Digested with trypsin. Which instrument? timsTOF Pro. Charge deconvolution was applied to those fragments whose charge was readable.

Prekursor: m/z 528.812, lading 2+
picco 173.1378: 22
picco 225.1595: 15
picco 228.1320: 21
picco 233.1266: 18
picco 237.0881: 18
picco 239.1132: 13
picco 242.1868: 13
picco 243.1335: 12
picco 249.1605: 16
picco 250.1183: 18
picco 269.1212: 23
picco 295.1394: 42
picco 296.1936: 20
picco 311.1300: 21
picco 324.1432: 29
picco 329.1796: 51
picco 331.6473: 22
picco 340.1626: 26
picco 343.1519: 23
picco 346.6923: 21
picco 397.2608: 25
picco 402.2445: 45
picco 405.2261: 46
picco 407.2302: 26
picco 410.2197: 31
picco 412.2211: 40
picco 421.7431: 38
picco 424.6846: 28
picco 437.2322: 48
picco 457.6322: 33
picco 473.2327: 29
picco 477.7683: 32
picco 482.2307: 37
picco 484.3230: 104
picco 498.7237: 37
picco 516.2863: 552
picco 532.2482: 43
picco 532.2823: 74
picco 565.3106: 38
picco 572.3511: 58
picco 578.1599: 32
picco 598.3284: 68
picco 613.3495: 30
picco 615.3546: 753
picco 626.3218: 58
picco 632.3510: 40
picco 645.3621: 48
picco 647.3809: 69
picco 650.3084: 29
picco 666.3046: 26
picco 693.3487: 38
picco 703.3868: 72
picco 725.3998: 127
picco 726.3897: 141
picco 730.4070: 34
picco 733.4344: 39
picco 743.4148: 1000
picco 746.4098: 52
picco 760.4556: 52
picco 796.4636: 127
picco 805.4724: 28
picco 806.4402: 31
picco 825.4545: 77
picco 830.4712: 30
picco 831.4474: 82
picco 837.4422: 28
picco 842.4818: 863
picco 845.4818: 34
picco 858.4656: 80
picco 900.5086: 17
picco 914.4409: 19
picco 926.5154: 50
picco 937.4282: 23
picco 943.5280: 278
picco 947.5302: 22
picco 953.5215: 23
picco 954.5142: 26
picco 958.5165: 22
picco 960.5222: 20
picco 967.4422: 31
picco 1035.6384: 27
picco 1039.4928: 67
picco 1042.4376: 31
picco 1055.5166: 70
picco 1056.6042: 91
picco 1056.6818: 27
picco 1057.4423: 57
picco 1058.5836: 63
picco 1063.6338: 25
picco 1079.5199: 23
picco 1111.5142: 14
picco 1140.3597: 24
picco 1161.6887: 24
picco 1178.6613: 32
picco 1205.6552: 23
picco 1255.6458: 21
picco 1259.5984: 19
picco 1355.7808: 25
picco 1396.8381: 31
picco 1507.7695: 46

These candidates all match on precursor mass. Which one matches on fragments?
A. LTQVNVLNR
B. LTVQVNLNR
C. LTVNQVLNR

Candidate B. Series b and y, matched ions: 5 for A, 7 for B and 5 for C.

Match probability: 99%
Marked peaks:
228.13  int(VQ)
296.19  b3-H2O
329.18  int(TVQ)
402.24  y3
421.74  y7^2+
516.29  y4
598.33  y5-NH3
615.35  y5
726.39  y6-NH3
743.41  y6
825.45  y7-NH3
842.48  y7
943.53  y8